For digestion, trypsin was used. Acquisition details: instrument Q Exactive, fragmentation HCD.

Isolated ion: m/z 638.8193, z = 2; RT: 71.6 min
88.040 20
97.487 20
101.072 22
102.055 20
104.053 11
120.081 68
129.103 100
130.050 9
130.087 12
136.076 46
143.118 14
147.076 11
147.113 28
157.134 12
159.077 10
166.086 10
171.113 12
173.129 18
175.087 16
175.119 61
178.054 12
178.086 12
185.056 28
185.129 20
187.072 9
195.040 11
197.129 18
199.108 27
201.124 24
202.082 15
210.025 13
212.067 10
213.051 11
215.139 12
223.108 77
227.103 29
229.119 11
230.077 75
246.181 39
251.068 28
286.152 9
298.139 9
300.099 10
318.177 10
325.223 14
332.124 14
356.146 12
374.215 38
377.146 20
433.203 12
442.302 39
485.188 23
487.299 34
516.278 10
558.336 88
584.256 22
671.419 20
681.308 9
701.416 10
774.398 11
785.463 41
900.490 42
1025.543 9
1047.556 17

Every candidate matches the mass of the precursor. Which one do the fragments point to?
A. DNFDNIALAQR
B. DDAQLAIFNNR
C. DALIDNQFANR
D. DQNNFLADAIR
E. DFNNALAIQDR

Best fit: A
Match counts for b and y ions: 10 for A, 1 for B, 2 for C, 1 for D and 3 for E.

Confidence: confident, 99%
Ions assigned:
558.336 y5
230.077 b2
120.081 imm F
175.119 y1
900.490 y8
785.463 y7
374.215 y3
487.299 y4
101.072 imm Q
377.146 b3
88.040 a1
671.419 y6
1047.556 y9
202.082 a2
213.051 b2-NH3
212.067 b2-H2O
286.152 y2-NH3